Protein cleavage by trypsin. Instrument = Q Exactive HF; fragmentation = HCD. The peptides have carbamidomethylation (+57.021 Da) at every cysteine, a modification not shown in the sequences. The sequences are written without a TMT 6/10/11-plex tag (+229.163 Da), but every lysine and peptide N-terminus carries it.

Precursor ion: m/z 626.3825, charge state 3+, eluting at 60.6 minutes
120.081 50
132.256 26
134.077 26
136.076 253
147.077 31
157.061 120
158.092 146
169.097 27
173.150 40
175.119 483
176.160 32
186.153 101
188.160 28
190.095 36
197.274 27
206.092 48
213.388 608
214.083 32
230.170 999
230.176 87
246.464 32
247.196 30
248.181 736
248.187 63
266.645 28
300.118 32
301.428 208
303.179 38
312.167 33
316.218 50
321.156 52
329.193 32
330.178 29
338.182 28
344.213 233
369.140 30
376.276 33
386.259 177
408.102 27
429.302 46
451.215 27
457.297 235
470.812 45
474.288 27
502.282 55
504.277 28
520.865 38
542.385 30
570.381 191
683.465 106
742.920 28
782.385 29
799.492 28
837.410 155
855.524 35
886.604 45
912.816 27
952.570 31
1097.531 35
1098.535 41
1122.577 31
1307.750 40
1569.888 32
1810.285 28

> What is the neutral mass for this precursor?
Result 1876.126 Da; calc: (m/z − 1.00728) × 3.

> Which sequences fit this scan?
NLILKPDSSLYR
Est. probability: 0.99
Alternative assignments: none close

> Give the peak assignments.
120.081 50 ?
132.256 26 ?
134.077 26 ?
136.076 253 imm. Y
147.077 31 ?
157.061 120 ?
158.092 146 y1-17
169.097 27 ?
173.150 40 ?
175.119 483 y1
176.160 32 ?
186.153 101 ?
188.160 28 ?
190.095 36 ?
197.274 27 ?
206.092 48 ?
213.388 608 ?
214.083 32 ?
230.170 999 intact tag
230.176 87 ?
246.464 32 ?
247.196 30 ?
248.181 736 ?
248.187 63 ?
266.645 28 ?
300.118 32 internal PDS
301.428 208 ?
303.179 38 ?
312.167 33 ?
316.218 50 a1
321.156 52 y2-17
329.193 32 ?
330.178 29 ?
338.182 28 y2
344.213 233 b1
369.140 30 ?
376.276 33 ?
386.259 177 ?
408.102 27 ?
429.302 46 a2
451.215 27 internal SSLY
457.297 235 b2
470.812 45 ?
474.288 27 ?
502.282 55 ?
504.277 28 ?
520.865 38 b5^2
542.385 30 a3
570.381 191 b3
683.465 106 b4
742.920 28 ?
782.385 29 ?
799.492 28 ?
837.410 155 y7
855.524 35 ?
886.604 45 ?
912.816 27 ?
952.570 31 ?
1097.531 35 ?
1098.535 41 ?
1122.577 31 ?
1307.750 40 y9
1569.888 32 ?
1810.285 28 ?

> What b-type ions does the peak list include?
b1, b2, b3, b4 and b5.